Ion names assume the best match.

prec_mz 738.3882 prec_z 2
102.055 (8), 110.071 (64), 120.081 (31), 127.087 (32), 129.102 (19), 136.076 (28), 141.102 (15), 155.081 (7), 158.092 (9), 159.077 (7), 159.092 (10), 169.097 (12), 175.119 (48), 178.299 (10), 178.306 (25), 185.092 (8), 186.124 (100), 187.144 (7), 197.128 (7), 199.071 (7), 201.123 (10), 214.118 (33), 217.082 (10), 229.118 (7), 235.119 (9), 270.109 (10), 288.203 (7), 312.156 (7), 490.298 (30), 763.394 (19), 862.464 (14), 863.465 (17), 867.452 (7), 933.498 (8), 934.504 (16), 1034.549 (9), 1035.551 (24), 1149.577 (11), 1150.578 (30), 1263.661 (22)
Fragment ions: y1 at 175.119; y2 at 288.203; y4 at 490.298; y7 at 763.394; y8 at 862.464; y9 at 933.498; y10 at 1034.549; y11 at 1149.577; b2 at 214.118; y1-NH3 at 158.092; a2 at 186.124
Peptide call: NVIDTAVSADTTIR [99%]
Modified residues: none
Formula: C61H106N18O24
Precursor error: -0.6 ppm
Bonds covered: 9 of 13
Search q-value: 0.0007
Species: Scylla paramamosain
Stretches of unproven order: N1-V2, S8-D10

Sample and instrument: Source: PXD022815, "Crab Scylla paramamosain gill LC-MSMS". The sample material stems from Scylla paramamosain. Proteins were digested with trypsin. Data were collected with HCD fragmentation on Orbitrap Fusion Lumos.